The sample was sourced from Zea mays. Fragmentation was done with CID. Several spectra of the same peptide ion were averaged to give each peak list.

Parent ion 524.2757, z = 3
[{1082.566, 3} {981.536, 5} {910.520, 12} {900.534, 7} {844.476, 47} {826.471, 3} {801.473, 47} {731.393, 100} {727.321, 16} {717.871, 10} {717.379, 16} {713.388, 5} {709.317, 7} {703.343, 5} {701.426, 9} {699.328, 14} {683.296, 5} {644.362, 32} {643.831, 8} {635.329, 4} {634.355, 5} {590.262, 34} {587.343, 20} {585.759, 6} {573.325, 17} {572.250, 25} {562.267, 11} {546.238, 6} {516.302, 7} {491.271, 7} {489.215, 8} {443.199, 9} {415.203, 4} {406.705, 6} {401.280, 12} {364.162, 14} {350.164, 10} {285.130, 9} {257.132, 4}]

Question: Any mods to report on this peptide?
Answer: None.

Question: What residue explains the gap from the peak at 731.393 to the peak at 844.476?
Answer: Spacing 113.083 -> leucine or isoleucine (L/I), residue mass 113.084.

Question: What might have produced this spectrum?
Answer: HFGFTHLSAGDLLR [very strong]

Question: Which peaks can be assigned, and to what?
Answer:
- 257.132: a2
- 285.130: b2
- 364.162: b6²⁺
- 401.280: y3
- 443.199: int. GFTH
- 489.215: b4
- 491.271: y9²⁺
- 516.302: y4
- 562.267: a5
- 572.250: b5-H2O
- 573.325: y5
- 585.759: b11²⁺
- 590.262: b5
- 635.329: y12-NH3²⁺
- 643.831: y12²⁺
- 644.362: y6
- 699.328: a6
- 709.317: b6-H2O
- 713.388: y7-H2O
- 717.379: y13²⁺
- 717.871: y13²⁺ isotope
- 727.321: b6
- 731.393: y7
- 826.471: y8-H2O
- 844.476: y8
- 981.536: y9
- 1082.566: y10

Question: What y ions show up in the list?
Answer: y3, y4, y5, y6, y7, y8, y9, y10, y12 and y13.